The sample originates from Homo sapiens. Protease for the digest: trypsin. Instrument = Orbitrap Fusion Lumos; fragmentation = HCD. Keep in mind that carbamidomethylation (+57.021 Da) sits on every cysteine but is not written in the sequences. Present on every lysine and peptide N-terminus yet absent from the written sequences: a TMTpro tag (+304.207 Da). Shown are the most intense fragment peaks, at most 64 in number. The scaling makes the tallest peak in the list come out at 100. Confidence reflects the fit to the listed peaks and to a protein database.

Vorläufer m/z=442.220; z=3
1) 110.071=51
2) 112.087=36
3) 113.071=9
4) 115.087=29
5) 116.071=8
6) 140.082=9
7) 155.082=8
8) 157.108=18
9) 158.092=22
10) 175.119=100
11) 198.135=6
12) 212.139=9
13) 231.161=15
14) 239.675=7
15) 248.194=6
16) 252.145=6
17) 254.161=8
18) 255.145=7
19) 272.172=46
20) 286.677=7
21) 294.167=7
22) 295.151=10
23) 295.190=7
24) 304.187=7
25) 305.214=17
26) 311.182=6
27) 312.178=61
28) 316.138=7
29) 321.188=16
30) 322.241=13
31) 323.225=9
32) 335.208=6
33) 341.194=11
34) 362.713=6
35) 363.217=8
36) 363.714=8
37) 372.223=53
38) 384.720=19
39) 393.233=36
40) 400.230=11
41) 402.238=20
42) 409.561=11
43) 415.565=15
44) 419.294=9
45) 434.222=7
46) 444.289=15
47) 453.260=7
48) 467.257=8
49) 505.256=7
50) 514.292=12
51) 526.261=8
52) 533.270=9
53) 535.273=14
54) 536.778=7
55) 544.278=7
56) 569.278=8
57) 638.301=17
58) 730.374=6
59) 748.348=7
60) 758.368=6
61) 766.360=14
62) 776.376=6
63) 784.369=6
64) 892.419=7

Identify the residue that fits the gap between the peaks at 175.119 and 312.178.
The gap is 137.059, which matches histidine (H), residue mass 137.059.

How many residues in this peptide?
7 residues in total.

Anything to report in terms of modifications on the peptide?
Yes, it is modified: phosphorylation on S3.

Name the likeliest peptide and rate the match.
1. RQS[Phospho]QEHR 99%

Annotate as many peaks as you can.
175.119 [y(1)], 312.178 [y(2)], 110.071 [immonium H], 112.087 [immonium R-17], 158.092 [y(1)-17], 157.108 [y(1)-18], 305.214 [whole tag], 638.301 [y(5)-98], 231.161 [b(1)^2], 766.360 [y(6)-98], 409.561 [prec-98^3], 295.151 [y(2)-17], 569.278 [y(4)], 295.190 [b(2)^2], 286.677 [b(2)-17^2], 294.167 [y(2)-18]

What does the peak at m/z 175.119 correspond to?
The ion y(1) gives the peak at m/z 175.119; it corresponds to the last residue (R), charge 1+.

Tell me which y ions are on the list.
y1, y2 and y4.